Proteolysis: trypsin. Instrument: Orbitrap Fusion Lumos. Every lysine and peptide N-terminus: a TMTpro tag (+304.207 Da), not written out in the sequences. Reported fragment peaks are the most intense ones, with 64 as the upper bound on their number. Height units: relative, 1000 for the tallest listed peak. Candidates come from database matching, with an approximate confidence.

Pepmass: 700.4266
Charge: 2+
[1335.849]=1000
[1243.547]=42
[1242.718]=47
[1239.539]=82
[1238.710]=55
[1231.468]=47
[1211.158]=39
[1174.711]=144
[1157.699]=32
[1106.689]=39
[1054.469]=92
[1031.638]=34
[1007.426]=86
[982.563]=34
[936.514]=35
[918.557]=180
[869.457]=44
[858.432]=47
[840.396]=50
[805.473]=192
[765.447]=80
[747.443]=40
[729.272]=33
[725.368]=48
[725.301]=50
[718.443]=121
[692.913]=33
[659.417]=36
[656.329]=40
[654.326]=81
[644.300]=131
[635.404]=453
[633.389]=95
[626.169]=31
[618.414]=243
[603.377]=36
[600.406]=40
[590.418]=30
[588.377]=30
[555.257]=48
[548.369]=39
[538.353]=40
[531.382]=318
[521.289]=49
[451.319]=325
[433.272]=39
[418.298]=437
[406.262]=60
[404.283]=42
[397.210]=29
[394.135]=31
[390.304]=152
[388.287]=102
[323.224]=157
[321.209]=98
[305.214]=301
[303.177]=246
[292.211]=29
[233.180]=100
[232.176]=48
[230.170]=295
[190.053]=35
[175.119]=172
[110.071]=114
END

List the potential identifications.
LLSM[+15.9949]PSK - 0.99

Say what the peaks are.
451.319: y1, 538.353: y2, 635.404: y3, 982.563: y6, 418.298: b1, 531.382: b2, 618.414: b3, 765.447: b4, 718.443: y4-CH4SO, 805.473: y5-CH4SO, 918.557: y6-CH4SO, 600.406: b3-H2O, 747.443: b4-H2O, 390.304: a1, 590.418: a3, 305.214: cleaved tag

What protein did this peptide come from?
Ubiquitin carboxyl-terminal hydrolase 47 (Usp47, Q8BY87), residues 773 to 779.

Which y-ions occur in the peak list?
y1, y2, y3 and y6.

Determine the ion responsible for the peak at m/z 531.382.
The signal at m/z 531.382 is annotated b2: the first 2 residues (LL), charge 1+.

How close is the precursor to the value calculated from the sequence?
The m/z calculates to 700.4274, so the error is -1.1 ppm.